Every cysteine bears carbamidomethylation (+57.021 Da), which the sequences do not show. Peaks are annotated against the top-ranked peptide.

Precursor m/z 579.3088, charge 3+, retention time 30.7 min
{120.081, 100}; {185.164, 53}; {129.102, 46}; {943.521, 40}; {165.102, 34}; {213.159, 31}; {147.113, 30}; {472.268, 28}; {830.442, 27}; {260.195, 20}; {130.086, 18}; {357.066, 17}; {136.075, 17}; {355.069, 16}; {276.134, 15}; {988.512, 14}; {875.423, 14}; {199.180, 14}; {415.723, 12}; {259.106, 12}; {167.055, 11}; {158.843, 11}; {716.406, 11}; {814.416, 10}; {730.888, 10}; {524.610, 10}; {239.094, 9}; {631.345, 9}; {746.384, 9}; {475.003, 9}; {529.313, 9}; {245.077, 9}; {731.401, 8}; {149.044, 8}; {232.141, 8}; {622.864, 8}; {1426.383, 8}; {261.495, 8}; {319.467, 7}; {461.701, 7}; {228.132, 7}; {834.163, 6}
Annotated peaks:
- y1, 147.11
- y2, 260.20
- y6, 746.38
- y7, 875.42
- y8, 988.51
- y10^2+, 622.86
- y12^2+, 730.89
- b2, 276.13
- y1-H2O, 129.10
- y1-NH3, 130.09
- b2-NH3, 259.11
- F immonium, 120.08
Putative peptide: FQTDKKIEDEEILK (firm)
Mods: none | Molecular formula: C77H126N18O27 | Calculated monoisotopic mass: 1734.9040 Da | Error: +0.3 ppm | Matched intensity: 39% | Cleavages seen: 7 of 13 | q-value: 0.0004 | Source protein: Peptidase M24 domain-containing protein (ASPBRDRAFT_210969, A0A1L9U6A5) | Neutral mass: 1734.905 Da | Order not shown by the fragments: F1-Q2, T3-D4, D9-I12

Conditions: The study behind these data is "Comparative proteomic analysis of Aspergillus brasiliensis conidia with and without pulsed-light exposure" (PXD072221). Taxonomy: Aspergillus brasiliensis CBS 101740. Conditions of this sample: strain: CBS 101740; material: conidia; treatment: pulsed light; dose: 1.24 J/cm2. Enzyme: trypsin. The measurements were made on Q Exactive HF.